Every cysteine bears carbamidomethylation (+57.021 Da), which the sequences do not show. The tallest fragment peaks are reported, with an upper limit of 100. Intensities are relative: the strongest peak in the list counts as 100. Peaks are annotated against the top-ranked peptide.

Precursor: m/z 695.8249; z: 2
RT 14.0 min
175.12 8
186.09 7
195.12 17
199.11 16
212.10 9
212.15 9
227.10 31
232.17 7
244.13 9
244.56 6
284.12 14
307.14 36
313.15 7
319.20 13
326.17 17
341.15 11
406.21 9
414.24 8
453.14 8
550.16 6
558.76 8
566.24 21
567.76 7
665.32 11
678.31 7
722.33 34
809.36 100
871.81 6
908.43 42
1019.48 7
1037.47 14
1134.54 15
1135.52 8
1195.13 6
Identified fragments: 307.14: y2, 406.21: y3, 566.24: y4, 665.32: y5, 722.33: y6, 809.36: y7, 908.43: y8, 1037.47: y9, 1134.54: y10, 567.76: y10++, 1019.48: y9-H2O, 558.76: y10-H2O++, 186.09: int AGG, 199.11: int PE-CO, 212.10: int GGP, 227.10: int PE, 244.13: int VSG, 284.12: int GPE, 326.17: int PEV, 341.15: int GGPE
Candidate peptides: {"AAGGPEVSGVCVCK": 0.99}
Chemical formula: C56H95N17O20S2 | Error: -2.0 ppm | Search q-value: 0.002 | Measured neutral mass: 1389.635 Da | Order not fixed by the main ion series: A1-G4, C13-K14

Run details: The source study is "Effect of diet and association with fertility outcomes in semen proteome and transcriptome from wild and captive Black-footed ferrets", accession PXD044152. Sample origin: Mustela nigripes. Semen pellets lysed in RIPA buffer with protease/phosphatase inhibitors; S-Trap tryptic digestion; C18 nanoLC (60 min) on Orbitrap Exploris 480, data-dependent top-30 HCD acquisition; label-free quantification with MSFragger/IonQuant. Experimental condition: material: semen (pooled by diet group); method: C18 nanoLC 60 min, Orbitrap Exploris 480, data-dependent acquisition. Cleavage enzyme: trypsin.